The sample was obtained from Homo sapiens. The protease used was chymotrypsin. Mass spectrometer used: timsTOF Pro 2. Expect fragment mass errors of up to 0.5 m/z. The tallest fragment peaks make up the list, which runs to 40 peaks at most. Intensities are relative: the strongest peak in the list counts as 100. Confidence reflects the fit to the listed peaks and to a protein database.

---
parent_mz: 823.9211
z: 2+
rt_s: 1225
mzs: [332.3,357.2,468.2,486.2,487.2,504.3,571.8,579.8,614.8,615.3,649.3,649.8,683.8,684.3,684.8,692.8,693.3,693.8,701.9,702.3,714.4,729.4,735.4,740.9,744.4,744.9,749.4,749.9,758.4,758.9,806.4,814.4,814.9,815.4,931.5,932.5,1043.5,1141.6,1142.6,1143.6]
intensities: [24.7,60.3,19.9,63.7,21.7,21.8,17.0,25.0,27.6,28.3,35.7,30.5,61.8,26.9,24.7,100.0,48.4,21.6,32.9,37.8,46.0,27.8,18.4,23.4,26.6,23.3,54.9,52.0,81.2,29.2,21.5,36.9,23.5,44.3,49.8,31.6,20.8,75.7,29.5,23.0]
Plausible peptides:
1. AKATGATQQDANASSLL, 85%
Chemical formula: C67H115N21O27
Theoretical neutral mass: 1645.8271 Da
Explained intensity: 16%
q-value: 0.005
Protein: Nucleolar and coiled-body phosphoprotein 1 (NOLC1, Q14978)
Protein positions: 35-51
Species: Homo sapiens
Measured neutral mass: 1645.828 Da
Order taken from the database: A1-Q8, Q9-A11, N12-A13
Explained peaks:
- 332.3: y3
- 729.4: b8
- 1043.5: b11
- 614.8: b13²⁺
- 701.9: b15²⁺
- 758.4: b16²⁺
- 814.9: prec-H2O²⁺